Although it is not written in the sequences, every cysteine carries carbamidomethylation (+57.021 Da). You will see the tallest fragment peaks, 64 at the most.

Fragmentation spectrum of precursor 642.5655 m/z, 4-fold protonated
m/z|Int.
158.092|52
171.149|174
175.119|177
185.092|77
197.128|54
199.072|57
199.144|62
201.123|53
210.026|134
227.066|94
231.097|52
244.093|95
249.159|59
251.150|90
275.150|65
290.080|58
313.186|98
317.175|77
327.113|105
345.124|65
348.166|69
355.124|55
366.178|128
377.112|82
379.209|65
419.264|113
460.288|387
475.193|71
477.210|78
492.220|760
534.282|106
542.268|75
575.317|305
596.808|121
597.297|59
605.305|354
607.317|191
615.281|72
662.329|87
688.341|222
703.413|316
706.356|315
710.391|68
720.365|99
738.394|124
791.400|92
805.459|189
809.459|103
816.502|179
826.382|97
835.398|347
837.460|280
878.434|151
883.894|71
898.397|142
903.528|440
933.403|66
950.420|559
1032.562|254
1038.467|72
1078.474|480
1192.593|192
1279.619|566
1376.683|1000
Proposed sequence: RYGDLTEDQLPSCESLKDTIAR
Assignment confidence: 99%
Lower-ranked matches: none
Modified residues: only the fixed ones | Chemical formula: C107H175N31O40S | Theoretical neutral mass: 2566.2333 Da | Mass error: -0.2 ppm | Order not fixed by the main ion series: R1-D4, T19-A21
Identified fragments:
mz,ion
175.119,y1
460.288,y4
575.317,y5
703.413,y6
816.502,y7
903.528,y8
1032.562,y9
1192.593,y10
596.808,y10^2+
1279.619,y11
1376.683,y12
492.220,b4
605.305,b5
706.356,b6
835.398,b7
950.420,b8
1078.474,b9
688.341,b12^2+
158.092,y1-NH3
475.193,b4-NH3
933.403,b8-NH3
185.092,internal PS
201.123,internal SL
231.097,internal TE
244.093,internal DQ
290.080,internal CE
327.113,internal PSC-H2O
345.124,internal PSC
377.112,internal SCE
Probably mixed in: VVLQHLDPPFGTDNCSAWDSGKK/4 at m/z 643.56, with b2 199.144, y4 419.264, y6 720.365, y7 791.400, b7 805.459, y8 878.434, y9 1038.467

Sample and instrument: Sample details: organism: Carassius carassius. The digestion used trypsin. Instrument = Q Exactive.